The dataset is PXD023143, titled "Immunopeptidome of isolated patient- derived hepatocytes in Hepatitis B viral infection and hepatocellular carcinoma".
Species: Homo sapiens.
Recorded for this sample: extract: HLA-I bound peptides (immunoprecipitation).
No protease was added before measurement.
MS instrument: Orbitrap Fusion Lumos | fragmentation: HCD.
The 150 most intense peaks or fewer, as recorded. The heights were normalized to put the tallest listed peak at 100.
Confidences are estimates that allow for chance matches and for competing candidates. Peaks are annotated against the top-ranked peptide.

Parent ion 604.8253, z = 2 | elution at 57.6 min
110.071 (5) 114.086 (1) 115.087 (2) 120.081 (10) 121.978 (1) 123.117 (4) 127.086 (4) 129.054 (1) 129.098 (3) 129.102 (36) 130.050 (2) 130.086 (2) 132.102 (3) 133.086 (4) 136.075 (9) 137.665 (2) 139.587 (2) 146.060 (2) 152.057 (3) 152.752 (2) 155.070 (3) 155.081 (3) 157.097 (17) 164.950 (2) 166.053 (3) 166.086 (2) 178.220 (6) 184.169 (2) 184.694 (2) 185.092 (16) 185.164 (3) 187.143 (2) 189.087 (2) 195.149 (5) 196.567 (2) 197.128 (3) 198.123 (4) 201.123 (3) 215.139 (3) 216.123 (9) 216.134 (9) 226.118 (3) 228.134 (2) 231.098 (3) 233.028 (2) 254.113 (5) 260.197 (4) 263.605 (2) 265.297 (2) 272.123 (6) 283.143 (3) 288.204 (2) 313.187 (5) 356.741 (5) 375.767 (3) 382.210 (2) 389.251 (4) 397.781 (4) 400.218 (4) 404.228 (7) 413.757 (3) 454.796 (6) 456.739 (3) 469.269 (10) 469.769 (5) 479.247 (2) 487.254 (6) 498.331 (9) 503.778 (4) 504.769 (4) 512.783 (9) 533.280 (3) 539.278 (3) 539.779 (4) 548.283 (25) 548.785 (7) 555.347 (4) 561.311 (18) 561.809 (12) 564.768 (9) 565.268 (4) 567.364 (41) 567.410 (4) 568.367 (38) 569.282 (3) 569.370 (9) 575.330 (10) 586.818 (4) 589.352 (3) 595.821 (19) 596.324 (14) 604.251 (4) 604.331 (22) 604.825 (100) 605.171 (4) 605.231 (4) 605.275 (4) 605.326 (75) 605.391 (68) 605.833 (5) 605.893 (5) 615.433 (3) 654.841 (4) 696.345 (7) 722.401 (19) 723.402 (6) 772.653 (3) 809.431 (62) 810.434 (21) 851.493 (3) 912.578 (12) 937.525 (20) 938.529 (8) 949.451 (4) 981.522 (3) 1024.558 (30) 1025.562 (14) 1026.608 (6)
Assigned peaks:
- 132.102: y1
- 288.204: y2
- 389.251: y3
- 575.330: y4
- 722.401: y5
- 809.431: y6
- 937.525: y7
- 469.269: y7^2
- 1024.558: y8
- 512.783: y8^2
- 561.311: y9^2
- 185.092: b2
- 272.123: b3
- 400.218: b4
- 487.254: b5
- 539.278: b9^2
- 503.778: y8-H2O^2
- 254.113: b3-H2O
- 382.210: b4-H2O
- 157.097: a2
- 595.821: precursor-H2O^2
- 604.825: precursor^2
- 198.123: int. SK-H2O
- 216.134: int. SK
- 313.187: int. PSK
- 120.081: imm F
- 469.769: y7^2 iso1
- 539.779: b9^2 iso1
- 561.809: y9^2 iso1
- 596.324: precursor-H2O^2 iso1
- 723.402: y5 iso1
- 810.434: y6 iso1
- 938.529: y7 iso1
- 1025.562: y8 iso1
ID: SPSKSFWTRI, probability 0.99
Chemical formula: C56H85N15O15
Calculated monoisotopic mass: 1207.6350 Da
Precursor mass error: +0.9 ppm
Share of listed intensity explained: 45%
Cleavages seen: 9 of 9
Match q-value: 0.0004
Residues the ladder does not order: none